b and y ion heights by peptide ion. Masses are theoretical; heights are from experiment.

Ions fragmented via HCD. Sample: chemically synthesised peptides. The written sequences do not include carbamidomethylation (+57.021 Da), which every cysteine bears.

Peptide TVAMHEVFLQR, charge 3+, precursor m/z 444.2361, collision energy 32
175.119/20 "y1"
201.123/21 "b2"
270.634/1 "b5(2+)"
272.160/2 "b3"
282.169/1 "y4(2+)"
303.178/12 "y2"
335.155/1 "b6(2+)"
416.262/18 "y3"
464.754/100 "y7(2+)"
530.274/11 "y8(2+)"
540.260/4 "b5"
563.330/47 "y4"
565.792/19 "y9(2+)"
615.327/5 "y10(2+)"
662.398/74 "y5"
669.302/2 "b6"
768.371/1 "b7"
791.441/94 "y6"
928.500/29 "y7"
1059.540/3 "y8"

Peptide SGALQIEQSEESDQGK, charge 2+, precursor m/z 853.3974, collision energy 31
145.061/12 "b2"
147.113/4 "y1"
204.134/16 "y2"
216.098/91 "b3"
329.182/47 "b4"
332.193/24 "y3"
447.220/15 "y4"
457.241/41 "b5"
534.252/33 "y5"
570.325/20 "b6"
625.281/1 "y11(2+)"
663.294/26 "y6"
689.310/3 "y12(2+)"
699.367/7 "b7"
745.852/2 "y13(2+)"
792.337/18 "y7"
827.426/2 "b8"
879.369/55 "y8"
914.458/1 "b9"
1007.428/31 "y9"
1136.470/100 "y10"
1172.543/1 "b11"
1249.554/77 "y11"
1377.613/19 "y12"
1490.697/1 "y13"

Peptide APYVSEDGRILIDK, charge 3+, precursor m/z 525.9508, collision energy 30
147.113/16 "y1"
169.097/27 "b2"
262.140/21 "y2"
332.160/12 "b3"
375.224/6 "y3"
407.761/39 "y7(2+)"
431.229/4 "b4"
465.274/6 "y8(2+)"
488.308/3 "y4"
529.796/6 "y9(2+)"
544.772/1 "b10(2+)"
573.312/67 "y10(2+)"
622.846/82 "y11(2+)"
704.378/100 "y12(2+)"
752.904/17 "y13(2+)"
762.330/3 "b7"
814.515/5 "y7"
929.541/4 "y8"
1058.584/3 "y9"
1145.616/20 "y10"
1244.684/3 "y11"